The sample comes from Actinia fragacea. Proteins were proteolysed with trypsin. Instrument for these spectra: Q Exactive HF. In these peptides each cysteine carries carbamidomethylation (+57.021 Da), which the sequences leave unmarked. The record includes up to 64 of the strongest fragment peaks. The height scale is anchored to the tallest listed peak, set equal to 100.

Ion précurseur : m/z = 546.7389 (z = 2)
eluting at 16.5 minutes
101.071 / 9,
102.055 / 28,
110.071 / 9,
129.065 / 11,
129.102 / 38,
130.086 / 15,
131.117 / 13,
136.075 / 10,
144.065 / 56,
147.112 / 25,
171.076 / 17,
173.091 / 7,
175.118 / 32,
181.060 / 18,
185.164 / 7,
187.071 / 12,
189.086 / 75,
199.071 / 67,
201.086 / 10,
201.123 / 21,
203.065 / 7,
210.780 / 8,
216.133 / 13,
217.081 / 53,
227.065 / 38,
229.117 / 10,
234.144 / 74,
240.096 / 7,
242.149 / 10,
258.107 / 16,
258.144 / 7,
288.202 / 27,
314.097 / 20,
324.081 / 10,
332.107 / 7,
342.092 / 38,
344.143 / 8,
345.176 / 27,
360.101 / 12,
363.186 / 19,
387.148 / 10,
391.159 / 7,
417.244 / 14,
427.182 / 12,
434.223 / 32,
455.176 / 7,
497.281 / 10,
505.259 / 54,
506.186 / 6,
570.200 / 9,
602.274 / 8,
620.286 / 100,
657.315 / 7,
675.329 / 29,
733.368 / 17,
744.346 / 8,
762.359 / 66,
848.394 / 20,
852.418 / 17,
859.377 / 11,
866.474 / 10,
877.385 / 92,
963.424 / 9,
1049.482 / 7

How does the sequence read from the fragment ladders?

Neutral precursor mass: 1091.463 Da, from m/z 546.7389 at charge 2+.

Starting from water plus a proton (19.018), the y series reads from the C-terminus:
y1 147.112: +128.094 = K
y2 234.144: +87.032 = S
y3 363.186: +129.042 = E
y4 434.223: +71.037 = A
y5 505.259: +71.036 = A
y6 620.286: +115.027 = D
y7 733.368: +113.082 = L/I
y8 848.394: +115.026 = D
y9 963.424: +115.030 = D
Spacing between the final y ion and MH+: 129.05 = E

It matches EDDLDAAESK, which is 1091.462 Da by calculation. These steps cannot tell L from I.

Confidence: 99%
Assigned peaks:
- y1 +K, 147.112
- y2 +S, 234.144
- y3 +E, 363.186
- y4 +A, 434.223
- y5 +A, 505.259
- y6 +D, 620.286
- y7 +L, 733.368
- y8 +D, 848.394
- y9 +D, 963.424
- b3 +EDD, 360.101
- y1-H2O, 129.102
- y1-NH3, 130.086
- y2-H2O, 216.133
- y3-H2O, 345.176
- y6-H2O, 602.274
- b2-H2O, 227.065
- b3-H2O, 342.092
- b4-H2O, 455.176
- b5-H2O, 570.200
- a1, 102.055
- a2, 217.081
- a3, 332.107
- int AE-CO, 173.091
- int DA, 187.071
- int AE, 201.086
- int DL-CO, 201.123
- int DL, 229.117
- int DAA, 258.107
- int DDL, 344.143
- int DAAE, 387.148